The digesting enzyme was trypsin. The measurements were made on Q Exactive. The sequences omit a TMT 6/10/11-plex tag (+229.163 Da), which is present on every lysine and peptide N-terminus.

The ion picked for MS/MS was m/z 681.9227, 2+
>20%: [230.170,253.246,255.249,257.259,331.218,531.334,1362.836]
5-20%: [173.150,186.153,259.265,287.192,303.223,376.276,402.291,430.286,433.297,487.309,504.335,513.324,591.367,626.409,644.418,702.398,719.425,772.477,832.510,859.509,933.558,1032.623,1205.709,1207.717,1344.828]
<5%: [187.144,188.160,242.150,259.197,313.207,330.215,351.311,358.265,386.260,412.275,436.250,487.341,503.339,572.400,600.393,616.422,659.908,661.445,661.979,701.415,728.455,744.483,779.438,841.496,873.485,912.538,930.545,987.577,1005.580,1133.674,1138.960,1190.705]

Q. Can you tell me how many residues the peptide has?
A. A total of 9 residues.

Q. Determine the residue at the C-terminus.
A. Lysine, symbol K.

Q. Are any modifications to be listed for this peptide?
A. None.

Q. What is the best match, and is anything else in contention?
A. TVTIQSAGK (firm)

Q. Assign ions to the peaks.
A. 230.170: cleaved tag, 242.150: IQ internal, 303.223: a1, 331.218: b1, 358.265: y1-18, 376.276: y1, 402.291: a2, 412.275: b2-18, 430.286: b2, 433.297: y2, 487.309: y3-17, 503.339: a3, 504.335: y3, 513.324: b3-18, 531.334: b3, 591.367: y4, 616.422: a4, 626.409: b4-18, 644.418: b4, 701.415: y5-18, 702.398: y5-17, 719.425: y5, 744.483: a5, 772.477: b5, 832.510: y6, 841.496: b6-18, 859.509: b6, 912.538: b7-18, 930.545: b7, 933.558: y7, 1032.623: y8, 1362.836: precursor

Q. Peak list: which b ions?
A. b1, b2, b3, b4, b5, b6 and b7.

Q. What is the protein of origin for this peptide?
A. 60S ribosomal protein L28-2 (KIW84_058102, A0A9D5ANL3, Pisum sativum), residues 88 to 96.

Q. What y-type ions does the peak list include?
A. y1, y2, y3, y4, y5, y6, y7 and y8.

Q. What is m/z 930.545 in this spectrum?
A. That peak, m/z 930.545, is b7: the first 7 residues (TVTIQSA), charge 1+.